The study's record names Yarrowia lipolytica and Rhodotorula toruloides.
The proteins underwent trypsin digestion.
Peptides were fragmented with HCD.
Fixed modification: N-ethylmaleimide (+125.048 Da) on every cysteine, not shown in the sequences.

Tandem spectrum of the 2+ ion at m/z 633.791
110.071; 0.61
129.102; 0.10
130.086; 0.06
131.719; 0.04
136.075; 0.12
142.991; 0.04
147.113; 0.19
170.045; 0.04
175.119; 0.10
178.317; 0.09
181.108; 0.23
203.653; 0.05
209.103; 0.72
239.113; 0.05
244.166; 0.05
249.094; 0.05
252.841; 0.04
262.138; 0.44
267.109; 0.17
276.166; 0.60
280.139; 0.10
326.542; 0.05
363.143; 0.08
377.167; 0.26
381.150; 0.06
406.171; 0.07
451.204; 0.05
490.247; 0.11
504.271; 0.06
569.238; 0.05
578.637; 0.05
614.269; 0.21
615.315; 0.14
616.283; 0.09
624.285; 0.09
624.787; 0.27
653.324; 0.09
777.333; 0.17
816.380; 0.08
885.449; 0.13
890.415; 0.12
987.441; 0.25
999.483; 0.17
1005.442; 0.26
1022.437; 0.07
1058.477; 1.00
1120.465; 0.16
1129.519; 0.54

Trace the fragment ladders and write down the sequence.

The neutral mass is 1265.567 Da for the 2+ precursor at m/z 633.791.

y series, read from the C-terminus, beginning at water plus a proton (19.018):
y1 147.113: +128.095 = K
y2 262.138: +115.025 = D
y3 377.167: +115.029 = tentatively D
y4 490.247: +113.080 = L/I
y6 816.380: +326.133 = tentatively Y + Y
y8 987.441: +171.061 = perhaps G + N (order unknown)
y9 1058.477: +71.036 = A
y10 1129.519: +71.042 = A
Between the last y ion and the whole peptide (MH+): 137.06 = H

b-ion ladder, read starting at the N-terminus, from a single proton (1.007):
b2 209.103: +208.096 = perhaps A + H (order unknown)
b3 280.139: +71.036 = A
b5 451.204: +171.065 = perhaps G + N (order unknown)
b6 614.269: +163.065 = Y
b7 777.333: +163.064 = Y
b8 890.415: +113.082 = L/I
b9 1005.442: +115.027 = tentatively D
b10 1120.465: +115.023 = D
Spacing between the final b ion and MH+ minus water: 128.10 = K

Combined: HAA<171.065>YYL<115.027>DK. These steps give only the mass of each gap. Leu and Ile weigh the same, so both are written L.

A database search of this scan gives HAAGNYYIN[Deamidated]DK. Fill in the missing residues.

- GN: calculated 171.064, observed 171.065
- N[Deamidated]: calculated 115.027, observed 115.027
Its calculated mass is 1265.568 Da, and the precursor gives 1265.567.

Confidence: confident, 99%
Marked peaks: 147.113 is y1 | 262.138 is y2 | 377.167 is y3 | 490.247 is y4 | 816.380 is y6 | 987.441 is y8 | 1058.477 is y9 | 1129.519 is y10 | 209.103 is b2 | 280.139 is b3 | 451.204 is b5 | 614.269 is b6 | 777.333 is b7 | 890.415 is b8 | 1005.442 is b9 | 1120.465 is b10 | 129.102 is y1-H2O | 130.086 is y1-NH3 | 181.108 is a2 | 624.787 is precursor-H2O²⁺ | 406.171 is internal AGNY | 110.071 is H immonium | 136.075 is Y immonium